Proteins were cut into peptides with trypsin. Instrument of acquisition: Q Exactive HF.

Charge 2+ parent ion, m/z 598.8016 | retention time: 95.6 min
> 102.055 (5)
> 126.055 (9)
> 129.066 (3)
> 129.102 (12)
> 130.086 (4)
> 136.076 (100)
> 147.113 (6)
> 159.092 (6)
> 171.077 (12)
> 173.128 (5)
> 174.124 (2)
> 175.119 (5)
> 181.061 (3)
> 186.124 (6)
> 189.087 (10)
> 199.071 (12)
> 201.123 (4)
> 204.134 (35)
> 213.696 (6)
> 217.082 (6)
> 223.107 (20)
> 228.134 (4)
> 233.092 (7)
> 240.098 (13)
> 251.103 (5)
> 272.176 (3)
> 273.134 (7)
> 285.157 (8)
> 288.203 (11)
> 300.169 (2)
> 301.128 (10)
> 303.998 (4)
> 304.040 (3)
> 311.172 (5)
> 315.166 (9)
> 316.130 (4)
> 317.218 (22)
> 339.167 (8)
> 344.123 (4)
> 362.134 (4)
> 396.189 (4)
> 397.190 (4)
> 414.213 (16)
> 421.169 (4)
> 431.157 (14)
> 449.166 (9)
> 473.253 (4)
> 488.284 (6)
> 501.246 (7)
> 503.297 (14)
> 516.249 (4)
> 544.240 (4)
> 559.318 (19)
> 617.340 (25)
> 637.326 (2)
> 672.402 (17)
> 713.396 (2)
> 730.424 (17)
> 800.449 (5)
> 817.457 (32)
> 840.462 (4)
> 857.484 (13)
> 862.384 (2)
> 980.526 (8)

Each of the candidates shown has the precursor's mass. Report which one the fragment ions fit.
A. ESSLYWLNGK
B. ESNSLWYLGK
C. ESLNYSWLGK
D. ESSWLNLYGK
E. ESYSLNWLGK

Answer: E
The number of matched b and y ions is 5 for A, 5 for B, 6 for C, 4 for D and 9 for E.

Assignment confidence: 99%
Fragment matches: 102.06: a1, 129.10: y1-H2O, 130.09: y1-NH3, 136.08: immonium Y, 147.11: y1, 159.09: immonium W, 173.13: SL-CO internal, 186.12: y2-H2O, 189.09: a2, 199.07: b2-H2O, 201.12: SL internal, 204.13: y2, 217.08: b2, 223.11: SY-CO internal, 228.13: LN internal, 233.09: SY-H2O internal, 251.10: SY internal, 272.18: WL-CO internal, 273.13: NW-CO internal, 300.17: WL internal, 301.13: NW internal, 315.17: SLN internal, 317.22: y3, 362.13: b3-H2O, 414.21: LNW internal, 449.17: b4-H2O, 501.25: SLNW internal, 503.30: y4, 617.34: y5, 713.40: y6-NH3, 730.42: y6, 817.46: y7, 980.53: y8